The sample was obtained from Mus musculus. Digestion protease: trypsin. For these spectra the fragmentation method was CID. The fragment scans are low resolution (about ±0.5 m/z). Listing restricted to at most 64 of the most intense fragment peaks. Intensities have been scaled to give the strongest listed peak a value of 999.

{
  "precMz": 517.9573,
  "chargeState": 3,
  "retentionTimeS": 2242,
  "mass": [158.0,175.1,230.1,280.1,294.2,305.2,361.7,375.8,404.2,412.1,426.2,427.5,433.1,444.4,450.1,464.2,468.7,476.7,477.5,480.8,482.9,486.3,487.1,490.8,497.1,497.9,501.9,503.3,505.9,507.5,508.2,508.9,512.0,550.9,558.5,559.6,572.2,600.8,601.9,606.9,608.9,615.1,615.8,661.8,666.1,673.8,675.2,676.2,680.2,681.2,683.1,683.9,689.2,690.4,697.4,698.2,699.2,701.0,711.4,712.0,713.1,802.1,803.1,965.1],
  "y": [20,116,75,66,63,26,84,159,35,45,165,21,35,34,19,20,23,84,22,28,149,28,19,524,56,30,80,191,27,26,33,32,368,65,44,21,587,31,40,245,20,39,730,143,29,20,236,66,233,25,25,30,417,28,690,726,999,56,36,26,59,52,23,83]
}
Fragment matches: 175.1 is y1+, 965.1 is y7+, 375.8 is b2++, 426.2 is b3++, 490.8 is b4++, 615.8 is b6++, 689.2 is b7++, 158.0 is y1-NH3+, 606.9 is b6-H2O++, 680.2 is b7-H2O++, 572.2 is y4+ or b5++, 512.0 is parent-H2O+++
Proposed peptide: (+229.16)-K(+229.16)YTEYSFR
ID confidence: 99%
Precursor error: +0.1 ppm
Share of listed intensity explained: 43%
Bonds covered: 6 of 7
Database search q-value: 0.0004
Taxon: Mus musculus
Stretches of unproven order: Y5-S6